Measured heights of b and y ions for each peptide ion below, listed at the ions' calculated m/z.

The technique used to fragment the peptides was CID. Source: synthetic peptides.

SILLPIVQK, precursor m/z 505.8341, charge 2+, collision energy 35
-----
201.123   34 b(2)
275.171   1 y(2)
292.692   3 y(5)^2
314.207   40 b(3)
374.240   2 y(3)
405.776   35 y(7)^2
427.292   48 b(4)
487.324   2 y(4)
584.377   100 y(5)
637.428   1 b(6)
697.461   39 y(6)
736.497   2 b(7)
810.545   99 y(7)
864.555   3 b(8)
-----

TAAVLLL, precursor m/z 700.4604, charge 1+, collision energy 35
-----
244.129   3 b(3)
343.198   7 b(4)
358.270   3 y(3)
456.282   34 b(5)
457.338   2 y(4)
528.376   3 y(5)
569.366   100 b(6)
-----

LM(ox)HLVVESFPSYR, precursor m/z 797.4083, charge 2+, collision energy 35
-----
261.127   2 b(2)
398.186   11 b(3)
419.728   3 b(7)^2
425.214   4 y(3)
443.209   1 y(7)^2
463.244   2 b(8)^2
492.743   2 y(8)^2
511.270   29 b(4)
522.267   44 y(4)
536.778   2 b(9)^2
585.305   4 b(10)^2
598.819   2 y(10)^2
610.338   43 b(5)
628.821   2 b(11)^2
667.349   100 y(11)^2
669.336   30 y(5)
709.407   32 b(6)
710.352   14 b(12)^2
740.866   13 y(12)^2
756.367   36 y(6)
838.449   19 b(7)
885.410   47 y(7)
925.481   11 b(8)
984.479   81 y(8)
1072.550   16 b(9)
1083.547   79 y(9)
1169.602   2 b(10)
1196.631   21 y(10)
1333.690   13 y(11)
1419.698   3 b(12)
-----

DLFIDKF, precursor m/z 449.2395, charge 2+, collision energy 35
-----
166.086   25 y(1)
229.118   41 b(2)
294.181   2 y(2)
335.184   10 y(5)^2
366.700   11 b(6)^2
376.187   40 b(3)
391.726   2 y(6)^2
409.208   19 y(3)
489.271   16 b(4)
522.292   50 y(4)
604.298   4 b(5)
669.361   100 y(5)
732.393   37 b(6)
-----

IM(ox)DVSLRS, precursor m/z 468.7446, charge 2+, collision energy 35
-----
261.127   24 b(2)
262.151   8 y(2)
375.235   6 y(3)
376.154   18 b(3)
412.203   20 y(7)^2
416.223   29 b(7)^2
462.267   33 y(4)
475.222   3 b(4)
561.336   15 y(5)
562.254   5 b(5)
675.338   2 b(6)
676.362   100 y(6)
823.398   14 y(7)
-----